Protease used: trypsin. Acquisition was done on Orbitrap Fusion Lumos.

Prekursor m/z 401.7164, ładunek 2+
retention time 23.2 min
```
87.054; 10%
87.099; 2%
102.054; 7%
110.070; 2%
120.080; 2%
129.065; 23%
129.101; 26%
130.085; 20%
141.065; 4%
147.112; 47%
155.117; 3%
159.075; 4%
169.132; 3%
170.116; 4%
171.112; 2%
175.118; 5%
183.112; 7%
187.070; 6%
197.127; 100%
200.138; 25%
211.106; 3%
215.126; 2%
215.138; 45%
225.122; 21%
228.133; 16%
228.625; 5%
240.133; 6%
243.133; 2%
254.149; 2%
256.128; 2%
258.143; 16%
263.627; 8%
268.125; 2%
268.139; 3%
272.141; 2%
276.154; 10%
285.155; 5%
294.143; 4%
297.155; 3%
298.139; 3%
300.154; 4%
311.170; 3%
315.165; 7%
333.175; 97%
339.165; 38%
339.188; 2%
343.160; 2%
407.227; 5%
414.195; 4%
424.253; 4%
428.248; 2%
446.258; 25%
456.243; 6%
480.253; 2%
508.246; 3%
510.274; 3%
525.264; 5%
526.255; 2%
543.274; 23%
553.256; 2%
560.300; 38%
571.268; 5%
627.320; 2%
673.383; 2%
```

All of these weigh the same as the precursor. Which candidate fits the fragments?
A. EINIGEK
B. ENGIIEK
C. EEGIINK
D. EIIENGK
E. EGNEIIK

EINIGEK, choice A. b and y ion matches: 7 for A, 4 for B, 2 for C, 4 for D and 3 for E.

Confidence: confident
Peaks accounted for: 87.054 N immonium, 102.054 a1, 129.101 y1-H2O, 130.085 y1-NH3, 147.112 y1, 159.075 GE-CO internal, 171.112 IG internal, 187.070 GE internal, 200.138 IN-CO internal, 215.138 a2, 225.122 b2-H2O, 228.133 IN internal, 243.133 b2, 258.143 y2-H2O, 272.141 y5-NH3(2+), 276.154 y2, 285.155 NIG internal, 300.154 IGE internal, 315.165 y3-H2O, 333.175 y3, 339.165 b3-H2O, 414.195 NIGE internal, 428.248 y4-H2O, 446.258 y4, 543.274 y5-NH3, 560.300 y5, 673.383 y6